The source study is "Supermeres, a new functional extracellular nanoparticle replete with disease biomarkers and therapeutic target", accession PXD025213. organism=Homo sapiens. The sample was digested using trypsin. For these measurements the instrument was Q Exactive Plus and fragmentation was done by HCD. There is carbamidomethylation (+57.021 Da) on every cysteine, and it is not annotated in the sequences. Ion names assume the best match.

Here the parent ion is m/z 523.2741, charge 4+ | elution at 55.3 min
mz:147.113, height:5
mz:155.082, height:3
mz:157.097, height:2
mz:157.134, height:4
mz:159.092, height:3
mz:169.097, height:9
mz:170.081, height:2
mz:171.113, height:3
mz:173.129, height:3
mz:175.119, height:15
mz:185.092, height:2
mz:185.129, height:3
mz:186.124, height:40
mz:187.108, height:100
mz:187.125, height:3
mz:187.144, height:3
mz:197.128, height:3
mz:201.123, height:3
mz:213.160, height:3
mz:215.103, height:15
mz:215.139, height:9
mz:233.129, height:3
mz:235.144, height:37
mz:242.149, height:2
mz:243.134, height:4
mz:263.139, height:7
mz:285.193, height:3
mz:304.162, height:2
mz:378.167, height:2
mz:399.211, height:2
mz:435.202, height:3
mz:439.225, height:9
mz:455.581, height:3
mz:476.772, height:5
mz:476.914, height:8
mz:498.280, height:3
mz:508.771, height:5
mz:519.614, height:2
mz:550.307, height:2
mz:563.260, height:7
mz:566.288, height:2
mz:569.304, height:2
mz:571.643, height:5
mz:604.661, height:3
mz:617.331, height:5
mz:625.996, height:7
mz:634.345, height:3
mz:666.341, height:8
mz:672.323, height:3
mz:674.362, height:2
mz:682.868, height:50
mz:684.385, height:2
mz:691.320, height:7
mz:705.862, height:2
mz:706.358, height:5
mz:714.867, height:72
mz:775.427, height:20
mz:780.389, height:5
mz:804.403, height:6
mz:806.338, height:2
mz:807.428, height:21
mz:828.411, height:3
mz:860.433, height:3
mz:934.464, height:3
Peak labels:
175.12 → y1 +R
304.16 → y2 +E
860.43 → y7
508.77 → y8++ +R
566.29 → y9++ +D
666.34 → y11++ +SL
714.87 → y12++ +P
476.91 → y12+++
519.61 → y13+++ +K
807.43 → y14++ +G
571.64 → y15+++ +V
626.00 → y16+++ +Y
215.10 → b2 +DV
378.17 → b3 +Y
476.77 → y8-CH4SO++
634.35 → y11-CH4SO++
682.87 → y12-CH4SO++
705.86 → y12-H2O++
706.36 → y12-NH3++
775.43 → y14-CH4SO++
187.11 → a2
157.10 → VG internal
173.13 → SL-CO internal
185.09 → PS internal
186.12 → GK internal
201.12 → SL internal
235.14 → VY-CO internal
242.15 → IQ internal
263.14 → VY internal
285.19 → VGK internal
569.30 → PSLDR internal
187.13 → GK internal iso1
Candidate peptides:
- DVYVGKPSLDRPIQAM(+15.99)ER [99%]
Calculated monoisotopic mass: 2089.0626 Da | Error: +2.2 ppm | Cleavages seen: 11 of 17 | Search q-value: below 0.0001 | Protein: Beta-1,3-N-acetylglucosaminyltransferase lunatic fringe (LFNG, Q8NES3) | Measured neutral mass: 2089.067 Da | Order taken from the database: D1-V2, S8-L9, P12-M16